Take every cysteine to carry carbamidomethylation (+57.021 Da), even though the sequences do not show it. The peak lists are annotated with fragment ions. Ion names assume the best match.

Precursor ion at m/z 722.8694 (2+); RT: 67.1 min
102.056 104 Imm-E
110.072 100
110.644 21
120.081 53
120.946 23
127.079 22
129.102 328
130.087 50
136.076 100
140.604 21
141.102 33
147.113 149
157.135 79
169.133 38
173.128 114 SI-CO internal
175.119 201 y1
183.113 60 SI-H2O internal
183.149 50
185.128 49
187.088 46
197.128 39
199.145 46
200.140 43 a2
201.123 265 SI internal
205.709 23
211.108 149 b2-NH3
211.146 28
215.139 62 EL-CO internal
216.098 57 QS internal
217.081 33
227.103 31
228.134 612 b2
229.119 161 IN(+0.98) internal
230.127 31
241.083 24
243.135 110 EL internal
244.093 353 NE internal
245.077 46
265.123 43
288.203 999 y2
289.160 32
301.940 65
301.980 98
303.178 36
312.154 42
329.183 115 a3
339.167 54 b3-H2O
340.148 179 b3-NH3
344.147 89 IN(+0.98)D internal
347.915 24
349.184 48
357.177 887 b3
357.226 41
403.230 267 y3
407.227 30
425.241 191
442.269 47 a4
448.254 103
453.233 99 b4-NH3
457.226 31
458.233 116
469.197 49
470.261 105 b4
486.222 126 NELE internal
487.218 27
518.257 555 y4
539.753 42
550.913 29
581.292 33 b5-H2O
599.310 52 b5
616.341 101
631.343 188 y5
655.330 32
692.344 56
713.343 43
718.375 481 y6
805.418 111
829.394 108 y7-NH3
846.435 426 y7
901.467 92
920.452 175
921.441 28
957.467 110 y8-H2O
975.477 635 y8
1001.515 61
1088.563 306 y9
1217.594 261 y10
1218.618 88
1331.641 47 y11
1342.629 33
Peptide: INELEQSIN(+0.98)DLR
Certainty: 99%
Mods: deamidation on N9
Error: +2.6 ppm
Share of listed intensity explained: 72%
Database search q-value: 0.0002
Residues the ladder does not order: none

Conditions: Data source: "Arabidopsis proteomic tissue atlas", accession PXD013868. The sample comes from Arabidopsis thaliana. Experimental condition: strain: Columbia-0; genotype: wild type. The proteins were cleaved with trypsin. Acquisition: HCD on Q Exactive HF.